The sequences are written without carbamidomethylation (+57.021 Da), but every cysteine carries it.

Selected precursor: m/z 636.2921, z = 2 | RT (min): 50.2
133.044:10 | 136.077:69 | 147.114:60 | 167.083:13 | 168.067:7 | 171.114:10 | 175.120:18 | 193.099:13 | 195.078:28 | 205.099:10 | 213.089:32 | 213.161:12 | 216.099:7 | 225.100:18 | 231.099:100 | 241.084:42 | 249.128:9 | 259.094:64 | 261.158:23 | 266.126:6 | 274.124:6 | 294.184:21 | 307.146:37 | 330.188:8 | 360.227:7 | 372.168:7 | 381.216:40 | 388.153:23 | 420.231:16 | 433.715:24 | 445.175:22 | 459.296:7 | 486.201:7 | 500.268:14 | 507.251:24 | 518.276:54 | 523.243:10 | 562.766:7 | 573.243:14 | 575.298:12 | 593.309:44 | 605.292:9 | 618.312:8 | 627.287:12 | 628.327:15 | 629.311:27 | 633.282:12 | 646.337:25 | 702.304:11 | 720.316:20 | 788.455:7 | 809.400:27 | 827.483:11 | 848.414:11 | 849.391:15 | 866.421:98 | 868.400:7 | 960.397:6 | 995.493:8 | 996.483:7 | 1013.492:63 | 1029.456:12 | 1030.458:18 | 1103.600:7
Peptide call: EEFGYQHSFK
Confidence: 99%
Calculated mass: 1270.5619 Da | Precursor error: +6.1 ppm | Bonds covered: 8 of 9
Explained peaks:
136.077: imm. Y
147.114: y1
205.099: internal FG
225.100: internal HS
231.099: a2
241.084: b2-18
259.094: b2
266.126: internal QH
294.184: y2
372.168: internal HSF
381.216: y3
388.153: b3-18
433.715: y7^2
445.175: b4-18
500.268: y4-18
507.251: y8^2
518.276: y4
562.766: y9-18^2
627.287: parent-18^2
628.327: y5-18
629.311: y5-17
646.337: y5
809.400: y6
848.414: y7-18
849.391: y7-17
866.421: y7
960.397: b8-18
1013.492: y8

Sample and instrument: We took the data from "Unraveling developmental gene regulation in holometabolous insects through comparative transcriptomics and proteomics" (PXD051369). Sample organism: Bombyx mori. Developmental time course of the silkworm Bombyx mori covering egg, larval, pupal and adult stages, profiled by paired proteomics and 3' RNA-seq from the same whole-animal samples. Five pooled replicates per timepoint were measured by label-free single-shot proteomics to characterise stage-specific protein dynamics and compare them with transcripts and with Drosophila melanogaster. Protease used: trypsin. Acquired on Orbitrap Exploris 480 with HCD.